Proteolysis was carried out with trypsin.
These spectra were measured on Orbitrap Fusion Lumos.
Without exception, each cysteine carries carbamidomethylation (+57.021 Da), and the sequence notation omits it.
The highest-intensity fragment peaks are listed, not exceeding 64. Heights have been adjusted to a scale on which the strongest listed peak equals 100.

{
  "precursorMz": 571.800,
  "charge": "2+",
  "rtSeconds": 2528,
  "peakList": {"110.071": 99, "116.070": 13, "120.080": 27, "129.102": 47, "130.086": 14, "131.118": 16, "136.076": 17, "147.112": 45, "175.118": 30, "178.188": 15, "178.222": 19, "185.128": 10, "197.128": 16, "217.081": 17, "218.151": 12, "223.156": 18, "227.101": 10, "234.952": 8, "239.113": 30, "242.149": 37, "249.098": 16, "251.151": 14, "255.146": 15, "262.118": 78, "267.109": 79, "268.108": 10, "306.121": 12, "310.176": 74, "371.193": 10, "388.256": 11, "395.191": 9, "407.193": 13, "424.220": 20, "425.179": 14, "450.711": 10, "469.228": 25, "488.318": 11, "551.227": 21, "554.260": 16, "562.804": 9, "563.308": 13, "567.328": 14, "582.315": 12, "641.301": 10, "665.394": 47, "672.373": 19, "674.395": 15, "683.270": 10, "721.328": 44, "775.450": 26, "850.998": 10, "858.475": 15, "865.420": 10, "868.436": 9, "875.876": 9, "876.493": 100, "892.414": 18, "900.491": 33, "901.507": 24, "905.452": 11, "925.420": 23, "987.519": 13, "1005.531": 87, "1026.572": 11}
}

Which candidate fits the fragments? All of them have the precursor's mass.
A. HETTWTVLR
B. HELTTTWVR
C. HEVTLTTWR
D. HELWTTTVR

A
b and y ions matched: 7 for A, 4 for B, 4 for C and 4 for D.

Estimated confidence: very strong, 99%
Peak labels:
mz,ion
876.493,y(7)+
110.071,Imm-H
1005.531,y(8)+
267.109,b(2)+
175.118,y(1)+
239.113,a(2)+
775.450,y(6)+
249.098,b(2)-H2O+
674.395,y(5)+
858.475,y(7)-H2O+
987.519,y(8)-H2O+
488.318,y(4)+